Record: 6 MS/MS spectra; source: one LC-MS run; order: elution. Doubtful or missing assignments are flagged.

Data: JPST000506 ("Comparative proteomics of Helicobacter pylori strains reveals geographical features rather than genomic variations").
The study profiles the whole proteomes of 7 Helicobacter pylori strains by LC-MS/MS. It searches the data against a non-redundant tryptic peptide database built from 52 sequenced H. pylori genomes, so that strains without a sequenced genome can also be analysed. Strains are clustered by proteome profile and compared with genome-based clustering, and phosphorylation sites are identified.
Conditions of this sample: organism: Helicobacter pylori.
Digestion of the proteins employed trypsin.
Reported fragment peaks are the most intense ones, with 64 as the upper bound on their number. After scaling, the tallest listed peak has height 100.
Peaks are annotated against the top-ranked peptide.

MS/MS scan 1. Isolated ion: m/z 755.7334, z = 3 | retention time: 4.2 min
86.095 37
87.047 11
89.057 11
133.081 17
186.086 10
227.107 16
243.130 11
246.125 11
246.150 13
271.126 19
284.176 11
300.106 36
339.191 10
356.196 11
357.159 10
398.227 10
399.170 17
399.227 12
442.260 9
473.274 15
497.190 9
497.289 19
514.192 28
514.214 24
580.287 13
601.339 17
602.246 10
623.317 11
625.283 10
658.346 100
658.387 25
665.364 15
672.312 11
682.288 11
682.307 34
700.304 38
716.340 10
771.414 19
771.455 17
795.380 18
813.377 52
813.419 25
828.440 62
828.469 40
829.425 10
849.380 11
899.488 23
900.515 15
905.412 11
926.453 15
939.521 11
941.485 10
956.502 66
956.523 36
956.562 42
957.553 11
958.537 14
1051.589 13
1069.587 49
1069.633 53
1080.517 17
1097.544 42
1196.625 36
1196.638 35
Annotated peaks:
* 473.27 = y4
* 601.34 = y5 +Q
* 771.46 = y7 +LG
* 828.47 = y8 +G
* 899.49 = y9 +A
* 956.52 = y10 +G
* 514.21 = b5
* 700.30 = b7 +SV
* 1097.54 = b11
* 1196.63 = b12 +V
* 682.31 = b7-H2O
* 795.38 = b8-H2O
* 1080.52 = b11-NH3
* 186.09 = internal-GAG
* 86.10 = imm(L/I)
Suggested sequence: PSDVDSVILGNVLGAGLGQNIAR
Confidence in the match: 0.90
Mods: none; Error: -15.0 ppm; Bond coverage: 10 of 22; Order not shown by the fragments: P1-D5, S6-V7, I8-N11, L17-G18, N20-R23

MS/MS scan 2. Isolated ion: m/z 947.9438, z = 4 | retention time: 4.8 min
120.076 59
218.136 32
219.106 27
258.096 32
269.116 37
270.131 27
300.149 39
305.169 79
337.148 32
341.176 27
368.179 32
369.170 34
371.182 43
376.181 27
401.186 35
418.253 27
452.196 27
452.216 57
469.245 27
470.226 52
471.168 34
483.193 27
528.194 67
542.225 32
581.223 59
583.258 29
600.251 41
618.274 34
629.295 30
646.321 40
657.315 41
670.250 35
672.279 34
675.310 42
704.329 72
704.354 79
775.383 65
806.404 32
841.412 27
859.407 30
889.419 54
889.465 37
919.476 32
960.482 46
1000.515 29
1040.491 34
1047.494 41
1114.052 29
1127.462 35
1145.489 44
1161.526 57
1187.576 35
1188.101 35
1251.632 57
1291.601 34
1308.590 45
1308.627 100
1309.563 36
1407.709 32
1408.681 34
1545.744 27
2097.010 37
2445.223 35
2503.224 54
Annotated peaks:
* 704.35 = y7
* 775.38 = y8 +A
* 960.48 = y10 +AN
* 1047.49 = y11 +S
* 1308.63 = y13 +FN
* 1407.71 = y14 +V
* 1114.05 = y22^2+
* 1187.58 = y23^2+ +F
* 2445.22 = y24 +A
* 1251.63 = y25^2+ +G
* 675.31 = b7
* 859.41 = b9 +PS
* 1145.49 = b13
* 1291.60 = y13-NH3
* 2097.01 = y21-NH3
* 369.17 = b4-NH3
* 469.25 = b5-H2O
* 470.23 = b5-NH3
* 657.32 = b7-H2O
* 1127.46 = b13-H2O
Suggested sequence: QASVTMGPSGN[Deamidated]GGAAGAFLDAALAQHVFNSANAGNDLSAK
Confidence in the match: 0.40
Close rivals: QASVTMGPSGNGGAAGAFLDAALAQHVFNSANAGNDLSAK selected as M+1 0.40

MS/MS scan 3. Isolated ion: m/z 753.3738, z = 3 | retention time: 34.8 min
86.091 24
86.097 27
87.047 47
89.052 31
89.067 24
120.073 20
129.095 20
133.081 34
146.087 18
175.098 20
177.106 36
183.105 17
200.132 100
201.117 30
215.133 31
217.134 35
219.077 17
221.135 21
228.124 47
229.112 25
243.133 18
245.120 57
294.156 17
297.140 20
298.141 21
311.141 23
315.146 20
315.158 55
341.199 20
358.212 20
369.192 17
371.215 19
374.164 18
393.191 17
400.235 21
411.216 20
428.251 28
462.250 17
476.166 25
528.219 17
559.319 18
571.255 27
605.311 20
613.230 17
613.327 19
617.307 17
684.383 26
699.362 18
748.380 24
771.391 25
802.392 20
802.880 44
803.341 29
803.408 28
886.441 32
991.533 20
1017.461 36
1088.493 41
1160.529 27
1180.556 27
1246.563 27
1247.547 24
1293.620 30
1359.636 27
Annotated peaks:
* 341.20 = y2 +H[Carbamidomethyl]K
* 771.39 = y6
* 886.44 = y7 +D
* 1017.46 = y8 +M
* 1088.49 = y9 +A
* 1246.56 = y11 +SA
* 1359.64 = y12 +I
* 802.39 = y14^2+ +PF
* 428.25 = b4
* 571.26 = y10-H2O^2+
* 298.14 = b3-NH3
* 411.22 = b4-NH3
* 86.10 = imm(L/I)
Suggested sequence: NISLNIPFISAAMDTVTEH[Carbamidomethyl]K
Confidence in the match: 0.20
Close rivals: NISLNIPFISAAMDTVTE[Carbamidomethyl]HK 0.05

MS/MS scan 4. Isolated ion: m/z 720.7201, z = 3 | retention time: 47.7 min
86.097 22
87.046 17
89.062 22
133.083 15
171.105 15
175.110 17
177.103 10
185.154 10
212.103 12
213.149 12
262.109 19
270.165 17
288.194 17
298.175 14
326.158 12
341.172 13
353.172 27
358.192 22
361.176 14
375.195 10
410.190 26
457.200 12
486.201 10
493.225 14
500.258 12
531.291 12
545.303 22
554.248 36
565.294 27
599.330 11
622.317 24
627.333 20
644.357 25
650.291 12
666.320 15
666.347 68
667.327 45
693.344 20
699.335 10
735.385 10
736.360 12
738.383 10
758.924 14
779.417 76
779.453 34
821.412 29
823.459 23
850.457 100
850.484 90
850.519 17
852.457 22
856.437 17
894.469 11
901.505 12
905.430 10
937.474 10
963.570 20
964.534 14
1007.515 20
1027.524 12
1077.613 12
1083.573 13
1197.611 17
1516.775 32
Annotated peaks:
* 666.35 = y5
* 779.45 = y6 +I
* 850.48 = y7 +A
* 963.57 = y8 +L
* 1077.61 = y9 +N
* 758.92 = y13^2+
* 531.29 = b5
* 1083.57 = b10
* 1197.61 = b11 +N
* 644.36 = y11-NH3^2+
* 86.10 = imm(L/I)
Suggested sequence: VAVFNLPDLNNLAITNYIR
Confidence in the match: 0.80

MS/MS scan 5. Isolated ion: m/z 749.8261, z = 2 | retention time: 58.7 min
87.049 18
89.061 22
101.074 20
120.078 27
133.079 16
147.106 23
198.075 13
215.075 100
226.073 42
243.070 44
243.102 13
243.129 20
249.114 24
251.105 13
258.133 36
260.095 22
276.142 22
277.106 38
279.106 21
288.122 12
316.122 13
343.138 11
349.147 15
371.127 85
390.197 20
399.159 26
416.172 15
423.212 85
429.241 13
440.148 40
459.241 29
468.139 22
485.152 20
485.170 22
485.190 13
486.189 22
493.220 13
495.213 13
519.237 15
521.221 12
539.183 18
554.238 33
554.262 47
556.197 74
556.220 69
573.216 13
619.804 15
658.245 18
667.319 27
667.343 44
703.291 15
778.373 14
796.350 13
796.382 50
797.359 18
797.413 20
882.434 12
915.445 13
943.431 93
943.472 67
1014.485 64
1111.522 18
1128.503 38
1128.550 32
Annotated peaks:
* 554.26 = y4
* 667.34 = y5 +I
* 796.38 = y6 +E
* 943.47 = y7 +F
* 1014.49 = y8 +A
* 1128.55 = y9 +N
* 485.19 = b4
* 556.22 = b5 +A
* 703.29 = b6 +F
* 778.37 = y6-H2O
* 1111.52 = y9-NH3
* 539.18 = b5-NH3
* 343.14 = a3
Suggested sequence: C[Carbamidomethyl]VQ[Ammonia-loss]NAFEIMFEK
Confidence in the match: 0.55
Close rivals: C[Carbamidomethyl]VQN[Ammonia-loss]AFEIMFEK 0.20

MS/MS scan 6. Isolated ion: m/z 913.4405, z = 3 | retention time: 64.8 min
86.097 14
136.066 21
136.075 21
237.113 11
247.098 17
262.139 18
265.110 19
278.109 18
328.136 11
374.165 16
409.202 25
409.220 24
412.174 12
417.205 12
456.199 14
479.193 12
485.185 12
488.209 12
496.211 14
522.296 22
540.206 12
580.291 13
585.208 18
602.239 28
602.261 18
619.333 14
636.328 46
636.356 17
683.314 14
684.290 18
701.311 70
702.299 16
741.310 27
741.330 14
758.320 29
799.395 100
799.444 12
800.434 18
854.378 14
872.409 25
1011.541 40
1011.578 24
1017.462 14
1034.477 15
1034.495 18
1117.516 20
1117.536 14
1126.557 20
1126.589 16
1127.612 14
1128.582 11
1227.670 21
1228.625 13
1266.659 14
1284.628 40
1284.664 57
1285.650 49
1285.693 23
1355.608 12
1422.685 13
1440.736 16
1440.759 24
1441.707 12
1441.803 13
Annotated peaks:
* 409.22 = y3 +FSR
* 522.30 = y4 +I
* 636.36 = y5 +N
* 799.40 = y6 +Y
* 1011.58 = y8 +VL
* 1126.59 = y9 +D
* 1284.66 = y11 +GT
* 1440.76 = y13 +GV
* 374.17 = b3 +[Carbamidomethyl]-STQ
* 488.21 = b4 +N
* 602.26 = b5 +N
* 701.31 = b6 +V
* 1034.50 = b9 +GLY
* 1355.61 = b12 +TYG
* 1266.66 = y11-H2O
* 683.31 = b6-H2O
* 684.29 = b6-NH3
* 741.31 = b7-NH3
* 1017.46 = b9-NH3
* 1117.54 = b10-H2O
* 86.10 = imm(L/I)
* 136.08 = imm(Y)
Suggested sequence: [Carbamidomethyl]-STQNNVGLYTYGVGTDVLYNIFSR
Confidence in the match: 0.75